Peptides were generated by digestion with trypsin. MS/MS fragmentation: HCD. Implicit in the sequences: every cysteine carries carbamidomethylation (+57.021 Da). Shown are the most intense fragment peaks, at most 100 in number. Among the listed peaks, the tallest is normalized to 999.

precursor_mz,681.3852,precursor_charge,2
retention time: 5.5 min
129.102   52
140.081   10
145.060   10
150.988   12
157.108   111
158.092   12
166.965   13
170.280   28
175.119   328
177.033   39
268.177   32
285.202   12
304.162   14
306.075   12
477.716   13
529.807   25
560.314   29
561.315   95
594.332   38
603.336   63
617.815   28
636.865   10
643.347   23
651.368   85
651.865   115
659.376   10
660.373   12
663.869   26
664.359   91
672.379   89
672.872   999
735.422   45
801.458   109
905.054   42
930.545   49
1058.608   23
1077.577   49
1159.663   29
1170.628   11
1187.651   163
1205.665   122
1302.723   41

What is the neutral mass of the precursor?
Subtract 1.00728 from the m/z and multiply the result by 2: 1360.756 Da.

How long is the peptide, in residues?
Its length is 10 residues.

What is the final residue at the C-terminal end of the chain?
That is arginine (R).

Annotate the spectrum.
175.119: y(1), 304.162: y(2), 560.314: y(4), 801.458: y(6), 1077.577: y(8), 1205.665: y(9), 603.336: y(9)++, 285.202: b(2), 561.315: b(4), 930.545: b(7), 1058.608: b(8), 529.807: b(8)++, 1187.651: b(9), 594.332: b(9)++, 157.108: y(1)-H2O, 158.092: y(1)-NH3, 268.177: b(2)-NH3, 1170.628: b(9)-NH3, 1159.663: a(9), 672.379: prec-H2O++, 672.872: prec-NH3++

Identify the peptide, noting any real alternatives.
RKFEQLKQER 0.99

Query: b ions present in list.
b2, b4, b7, b8 and b9.

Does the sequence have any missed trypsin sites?
The missed-cleavage count is 3, with no cut after R1, K2 and K7.